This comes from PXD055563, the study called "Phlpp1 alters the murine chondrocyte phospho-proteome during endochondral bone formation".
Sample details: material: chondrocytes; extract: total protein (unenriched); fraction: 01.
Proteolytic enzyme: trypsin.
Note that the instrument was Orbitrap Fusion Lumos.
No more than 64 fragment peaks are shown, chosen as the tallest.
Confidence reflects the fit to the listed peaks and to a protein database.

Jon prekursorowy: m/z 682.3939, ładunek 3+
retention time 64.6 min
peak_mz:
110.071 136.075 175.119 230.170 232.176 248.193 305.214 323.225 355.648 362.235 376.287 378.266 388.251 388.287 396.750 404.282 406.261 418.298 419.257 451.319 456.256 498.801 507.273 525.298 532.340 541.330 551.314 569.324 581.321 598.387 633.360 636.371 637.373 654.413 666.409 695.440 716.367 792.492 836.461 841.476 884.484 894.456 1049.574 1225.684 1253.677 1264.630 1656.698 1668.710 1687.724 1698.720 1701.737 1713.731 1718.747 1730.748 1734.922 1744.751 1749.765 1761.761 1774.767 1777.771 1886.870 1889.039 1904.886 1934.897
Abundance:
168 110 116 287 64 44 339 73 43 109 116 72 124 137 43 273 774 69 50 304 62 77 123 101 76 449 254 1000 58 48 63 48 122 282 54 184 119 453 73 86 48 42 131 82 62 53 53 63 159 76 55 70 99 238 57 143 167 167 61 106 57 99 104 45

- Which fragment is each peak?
  451.319 y1 +K[TMTpro], 598.387 y2 +F, 695.440 y3 +P, 792.492 y4 +P, 396.750 y4^2+, 1049.574 y6 +PC[Carbamidomethyl], 507.273 b2 +[TMTpro]-SD, 498.801 b4^2+ +GK[TMTpro], 1253.677 b6 +PC[Carbamidomethyl], 1225.684 a6, 305.214 cleaved tag

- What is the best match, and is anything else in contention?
  [TMTpro]-SDGK[TMTpro]PC[Carbamidomethyl]PPFK[TMTpro] (very high, 99%)

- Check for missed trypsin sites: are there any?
  Zero.

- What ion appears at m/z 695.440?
  The annotation at m/z 695.440 is y3, which stands for the last 3 residues (PFK), charge 1+.

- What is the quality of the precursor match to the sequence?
  Theoretical m/z 682.3938; mass error +0.1 ppm.

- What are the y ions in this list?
  y1, y2, y3, y4 and y6.